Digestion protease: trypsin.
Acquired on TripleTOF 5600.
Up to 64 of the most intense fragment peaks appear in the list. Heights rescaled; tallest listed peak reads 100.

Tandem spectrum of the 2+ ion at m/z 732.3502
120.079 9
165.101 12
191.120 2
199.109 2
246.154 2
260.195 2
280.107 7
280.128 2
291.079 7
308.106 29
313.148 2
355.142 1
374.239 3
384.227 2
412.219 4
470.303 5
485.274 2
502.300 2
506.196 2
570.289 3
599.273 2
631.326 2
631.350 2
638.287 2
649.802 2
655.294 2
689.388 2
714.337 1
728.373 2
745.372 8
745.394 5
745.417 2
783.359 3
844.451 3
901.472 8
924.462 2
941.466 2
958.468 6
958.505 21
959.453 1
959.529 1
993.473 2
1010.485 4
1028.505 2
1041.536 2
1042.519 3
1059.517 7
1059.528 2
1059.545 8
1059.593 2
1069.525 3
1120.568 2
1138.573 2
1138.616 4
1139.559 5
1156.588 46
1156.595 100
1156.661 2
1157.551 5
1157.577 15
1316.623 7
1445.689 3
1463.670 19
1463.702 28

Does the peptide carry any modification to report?
Yes, the following: carbamidomethylation on C2.

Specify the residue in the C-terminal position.
Lysine [K].

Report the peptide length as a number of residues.
Its length is 13 residues.

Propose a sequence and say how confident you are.
1) FC(+57.02)PTGGVNEQNLK	99%

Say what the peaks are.
120.079 immonium F, 199.109 PT internal, 260.195 y2+, 280.107 a2+, 308.106 b2+, 313.148 PTGG internal, 374.239 y3+, 412.219 PTGGV internal, 485.274 y4-NH3+, 502.300 y4+, 570.289 y11-NH3++, 631.350 y5+, 649.802 y12-H2O++, 745.394 y6+, 844.451 y7+, 901.472 y8+, 941.466 y9-NH3+, 958.505 y9+, 1041.536 y10-H2O+, 1042.519 y10-NH3+, 1059.545 y10+, 1138.573 y11-H2O+, 1139.559 y11-NH3+, 1156.595 y11+, 1316.623 y12+, 1463.702 prec+

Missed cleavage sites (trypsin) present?
No site was missed.